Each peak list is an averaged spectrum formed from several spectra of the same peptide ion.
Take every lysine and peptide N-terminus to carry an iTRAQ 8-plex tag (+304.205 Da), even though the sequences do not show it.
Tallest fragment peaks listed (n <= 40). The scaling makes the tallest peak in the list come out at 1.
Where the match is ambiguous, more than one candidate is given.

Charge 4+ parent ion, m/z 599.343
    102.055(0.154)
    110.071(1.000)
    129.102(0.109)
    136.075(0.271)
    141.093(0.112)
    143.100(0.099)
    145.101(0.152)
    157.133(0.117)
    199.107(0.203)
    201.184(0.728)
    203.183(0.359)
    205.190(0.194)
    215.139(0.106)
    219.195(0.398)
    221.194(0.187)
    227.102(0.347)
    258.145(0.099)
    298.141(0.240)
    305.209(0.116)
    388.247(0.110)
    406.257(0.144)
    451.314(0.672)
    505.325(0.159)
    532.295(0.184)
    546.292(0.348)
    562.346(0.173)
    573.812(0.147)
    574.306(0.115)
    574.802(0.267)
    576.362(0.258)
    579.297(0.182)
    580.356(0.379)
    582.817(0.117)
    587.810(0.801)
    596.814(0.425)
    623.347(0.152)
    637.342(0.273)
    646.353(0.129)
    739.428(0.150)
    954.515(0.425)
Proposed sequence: TVAYTNHTVLPEALEK (almost certain, 99%)
Mods: only the fixed ones
Theoretical neutral mass: 2393.3416 Da
Matched peaks:
  110.071 imm(H)
  587.810 b8-18^2
  451.314 y1
  596.814 b8^2
  954.515 b6
  580.356 y2
  546.292 b7^2
  227.102 PE internal
  637.342 b9-18^2
  136.075 imm(Y)
  576.362 b3
  298.141 PEA internal
  199.107 PE-28 internal
  562.346 y2-18
  505.325 b2
  102.055 imm(E)
  739.428 b4
  406.257 b1
  646.353 b9^2
  305.209 whole tag

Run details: Species of origin: Arabidopsis thaliana. Peptide fragmentation: HCD.